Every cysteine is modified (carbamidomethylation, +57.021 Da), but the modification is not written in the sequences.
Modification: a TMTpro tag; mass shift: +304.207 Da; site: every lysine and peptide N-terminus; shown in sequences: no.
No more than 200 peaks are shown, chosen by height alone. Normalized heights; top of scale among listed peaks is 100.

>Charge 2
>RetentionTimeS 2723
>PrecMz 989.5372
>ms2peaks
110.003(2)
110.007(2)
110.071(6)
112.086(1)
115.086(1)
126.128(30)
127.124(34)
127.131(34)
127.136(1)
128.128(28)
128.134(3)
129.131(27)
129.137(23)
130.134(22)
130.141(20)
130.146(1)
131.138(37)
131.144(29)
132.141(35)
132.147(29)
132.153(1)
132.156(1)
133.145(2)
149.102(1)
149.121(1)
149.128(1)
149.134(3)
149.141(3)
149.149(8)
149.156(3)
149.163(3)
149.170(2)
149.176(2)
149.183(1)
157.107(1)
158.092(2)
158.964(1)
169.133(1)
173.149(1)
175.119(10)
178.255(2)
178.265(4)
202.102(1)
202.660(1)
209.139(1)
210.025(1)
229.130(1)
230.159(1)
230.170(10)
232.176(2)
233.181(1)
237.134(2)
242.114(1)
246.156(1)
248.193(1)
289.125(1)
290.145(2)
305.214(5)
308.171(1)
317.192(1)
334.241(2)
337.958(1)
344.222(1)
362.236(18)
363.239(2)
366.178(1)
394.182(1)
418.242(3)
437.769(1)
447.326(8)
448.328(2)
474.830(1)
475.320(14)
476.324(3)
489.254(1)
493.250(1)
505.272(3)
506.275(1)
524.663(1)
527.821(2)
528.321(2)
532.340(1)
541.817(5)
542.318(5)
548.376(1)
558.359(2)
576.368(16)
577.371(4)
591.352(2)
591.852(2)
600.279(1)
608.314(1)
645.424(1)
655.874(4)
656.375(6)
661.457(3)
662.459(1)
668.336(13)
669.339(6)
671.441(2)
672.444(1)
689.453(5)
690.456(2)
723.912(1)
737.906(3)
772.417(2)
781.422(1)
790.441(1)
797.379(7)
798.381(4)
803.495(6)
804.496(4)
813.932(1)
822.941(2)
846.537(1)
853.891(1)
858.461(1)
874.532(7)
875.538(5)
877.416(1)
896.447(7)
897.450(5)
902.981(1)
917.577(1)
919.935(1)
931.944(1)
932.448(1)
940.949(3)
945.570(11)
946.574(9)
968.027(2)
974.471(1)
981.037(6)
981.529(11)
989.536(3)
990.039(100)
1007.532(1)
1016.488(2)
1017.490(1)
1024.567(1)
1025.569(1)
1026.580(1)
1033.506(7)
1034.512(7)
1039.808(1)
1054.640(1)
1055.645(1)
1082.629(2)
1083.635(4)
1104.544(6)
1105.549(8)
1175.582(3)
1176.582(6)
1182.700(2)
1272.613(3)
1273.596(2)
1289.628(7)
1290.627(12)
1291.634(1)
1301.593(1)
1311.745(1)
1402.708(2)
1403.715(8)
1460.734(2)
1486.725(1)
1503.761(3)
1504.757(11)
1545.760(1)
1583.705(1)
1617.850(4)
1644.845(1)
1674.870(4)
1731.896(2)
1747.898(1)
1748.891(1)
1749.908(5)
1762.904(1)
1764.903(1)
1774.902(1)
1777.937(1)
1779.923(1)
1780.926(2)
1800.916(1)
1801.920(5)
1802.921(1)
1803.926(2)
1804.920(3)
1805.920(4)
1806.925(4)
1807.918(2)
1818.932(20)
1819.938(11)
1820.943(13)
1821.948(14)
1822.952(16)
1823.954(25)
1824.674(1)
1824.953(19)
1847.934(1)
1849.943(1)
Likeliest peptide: GITINAAHVEYSTAAR
Estimated probability: 99%
Modified residues: only the fixed ones | Calculated mass: 1977.0604 Da | Precursor error: -0.3 ppm | Explained intensity: 59% | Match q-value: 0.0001 | From protein: Elongation factor Tu, mitochondrial (Tufm, Q8BFR5) | Organism: Mus musculus | Precursor neutral mass: 1977.060 Da
Annotated peaks: 175.119 -> y1 | 246.156 -> y2 | 317.192 -> y3 | 418.242 -> y4 | 505.272 -> y5 | 668.336 -> y6 | 797.379 -> y7 | 896.447 -> y8 | 1033.506 -> y9 | 1104.544 -> y10 | 1175.582 -> y11 | 1289.628 -> y12 | 1402.708 -> y13 | 1503.761 -> y14 | 362.236 -> b1 | 475.320 -> b2 | 576.368 -> b3 | 689.453 -> b4 | 803.495 -> b5 | 874.532 -> b6 | 945.570 -> b7 | 1082.629 -> b8 | 541.817 -> b8^2 | 591.352 -> b9^2 | 655.874 -> b10^2 | 157.107 -> y1-H2O | 158.092 -> y1-NH3 | 229.130 -> y2-NH3 | 1016.488 -> y9-NH3 | 1486.725 -> y14-NH3 | 558.359 -> b3-H2O | 671.441 -> b4-H2O | 1644.845 -> b13-NH3 | 334.241 -> a1 | 447.326 -> a2 | 548.376 -> a3 | 661.457 -> a4 | 846.537 -> a6 | 917.577 -> a7 | 1054.640 -> a8 | 989.536 -> parent^2 | 209.139 -> int. HV-CO | 237.134 -> int. HV | 308.171 -> int. AHV | 366.178 -> int. HVE | 394.182 -> int. NAAH | 110.071 -> immonium H | 112.086 -> immonium R-NH3 | 305.214 -> whole tag | 126.128 -> reporter ion | 127.124 -> reporter ion | 127.131 -> reporter ion | 127.136 -> reporter ion | 128.128 -> reporter ion | 128.134 -> reporter ion | 129.131 -> reporter ion | 129.137 -> reporter ion | 130.134 -> reporter ion | 130.141 -> reporter ion | 130.146 -> reporter ion | 131.138 -> reporter ion | 131.144 -> reporter ion | 132.141 -> reporter ion | 132.147 -> reporter ion | 132.153 -> reporter ion | 133.145 -> reporter ion | 363.239 -> b1 13C | 448.328 -> a2 13C | 476.324 -> b2 13C | 506.275 -> y5 13C | 542.318 -> b8^2 13C | 577.371 -> b3 13C | 591.852 -> b9^2 13C | 656.375 -> b10^2 13C | 662.459 -> a4 13C | 669.339 -> y6 13C | 672.444 -> b4-H2O 13C | 690.456 -> b4 13C | 798.381 -> y7 13C | 804.496 -> b5 13C | 875.538 -> b6 13C | 897.450 -> y8 13C | 946.574 -> b7 13C | 1017.490 -> y9-NH3 13C | 1034.512 -> y9 13C | 1055.645 -> a8 13C | 1105.549 -> y10 13C

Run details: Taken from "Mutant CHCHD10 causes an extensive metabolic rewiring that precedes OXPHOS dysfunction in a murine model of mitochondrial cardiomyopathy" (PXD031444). The analysed material came from Mus musculus. Sample conditions: material: heart. For digestion, trypsin was used. The measurements used Orbitrap Fusion Lumos as the mass spectrometer and HCD for fragmentation.